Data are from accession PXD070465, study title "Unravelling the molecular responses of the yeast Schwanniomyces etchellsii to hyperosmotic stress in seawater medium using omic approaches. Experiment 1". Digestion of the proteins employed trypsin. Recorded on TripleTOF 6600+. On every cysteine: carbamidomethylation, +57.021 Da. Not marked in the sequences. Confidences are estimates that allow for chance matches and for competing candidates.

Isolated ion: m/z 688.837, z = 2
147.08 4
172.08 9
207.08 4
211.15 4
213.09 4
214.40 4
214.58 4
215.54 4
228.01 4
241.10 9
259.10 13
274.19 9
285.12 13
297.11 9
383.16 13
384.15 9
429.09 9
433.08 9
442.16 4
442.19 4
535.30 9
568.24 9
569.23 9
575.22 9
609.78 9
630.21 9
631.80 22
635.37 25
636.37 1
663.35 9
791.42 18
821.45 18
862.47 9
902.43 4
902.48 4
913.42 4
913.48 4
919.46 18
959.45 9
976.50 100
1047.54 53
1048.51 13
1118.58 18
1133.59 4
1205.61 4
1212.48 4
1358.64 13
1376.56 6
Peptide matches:
1. GNSAAGGAQQNFVR: 99%
Mods: none; Molecular formula: C56H89N21O20; Intensity explained: 52%; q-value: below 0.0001; Order not shown by the fragments: G1-N2, G7-A8, N11-F12, V13-R14
Fragment ions: 274.19: y2, 535.30: y4, 663.35: y5, 791.42: y6, 919.46: y8, 976.50: y9, 1047.54: y10, 1118.58: y11, 1205.61: y12, 259.10: b3, 383.16: b5-H2O, 384.15: b5-NH3, 568.24: b8-H2O, 569.23: b8-NH3